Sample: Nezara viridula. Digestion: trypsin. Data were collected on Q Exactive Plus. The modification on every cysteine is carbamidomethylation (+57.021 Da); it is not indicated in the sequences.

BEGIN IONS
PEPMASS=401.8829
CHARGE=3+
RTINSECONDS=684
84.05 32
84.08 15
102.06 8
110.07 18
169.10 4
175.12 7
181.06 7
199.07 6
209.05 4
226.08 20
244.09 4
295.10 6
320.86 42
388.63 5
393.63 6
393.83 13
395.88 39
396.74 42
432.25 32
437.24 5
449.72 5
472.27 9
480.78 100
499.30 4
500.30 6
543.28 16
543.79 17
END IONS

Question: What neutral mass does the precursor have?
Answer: Taking the proton mass 1.00728 off the m/z and then multiplying by 3 gives 1202.627 Da.

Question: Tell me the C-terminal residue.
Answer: Residue: arginine (R).

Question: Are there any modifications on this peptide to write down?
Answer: No, nothing to report.

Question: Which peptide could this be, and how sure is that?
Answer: ENPAHRPQVR (0.99)

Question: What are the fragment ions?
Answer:
84.05  imm. E-H2O
102.06  a(1)
110.07  imm. H
169.10  internal PA
175.12  y(1)
226.08  b(2)-H2O
244.09  b(2)
320.86  y(8) 3+
395.88  parent-H2O 3+
396.74  y(6) 2+
432.25  y(7) 2+
472.27  y(8)-NH3 2+
480.78  y(8) 2+
499.30  y(4)